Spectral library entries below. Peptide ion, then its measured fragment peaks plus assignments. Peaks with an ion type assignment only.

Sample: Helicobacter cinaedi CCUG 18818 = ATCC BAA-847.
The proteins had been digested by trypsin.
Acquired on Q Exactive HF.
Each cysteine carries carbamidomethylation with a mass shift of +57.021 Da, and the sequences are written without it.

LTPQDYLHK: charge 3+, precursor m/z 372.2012
	110.072 <1000> (immonium H)
	129.102 <965> (y1-H2O)
	130.087 <480> (y1-NH3)
	136.076 <389> (immonium Y)
	147.113 <579> (y1)
	187.144 <935> (a2)
	198.125 <164> (PQ-CO internal)
	215.139 <359> (b2)
	226.119 <292> (PQ internal)
	251.150 <206> (LH internal)
	266.161 <385> (y2-H2O)
	284.171 <541> (y2)
	300.826 <94> (y7+++)
	341.146 <401> (PQD internal)
	393.693 <130> (y6-NH3++)
	397.254 <134> (y3)
	407.156 <118> (QDY internal)
	441.726 <152> (y7-H2O++)
	450.734 <429> (y7++)
	501.249 <82> (y8++)
	504.207 <200> (PQDY internal)
	529.240 <89> (DYLH internal)
	560.319 <145> (y4)
	617.289 <114> (PQDYL internal)
	675.348 <332> (y5)
	785.396 <206> (y6-H2O)
	786.379 <306> (y6-NH3)
	803.402 <318> (y6)
How sure: 99%

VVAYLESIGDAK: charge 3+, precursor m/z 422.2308
	102.056 <747> (immonium E)
	129.102 <966> (y1-H2O)
	130.087 <460> (y1-NH3)
	136.076 <980> (immonium Y)
	147.113 <1000> (y1)
	171.149 <556> (a2)
	199.144 <483> (b2)
	201.124 <387> (y2-NH3)
	218.150 <950> (y2)
	270.181 <562> (b3)
	333.177 <133> (y3)
	334.176 <236> (VAY internal)
	348.192 <165> (AYL internal)
	390.198 <870> (y4)
	405.251 <168> (a4)
	433.243 <239> (b4)
	503.281 <265> (y5)
	590.314 <554> (y6)
How sure: 99%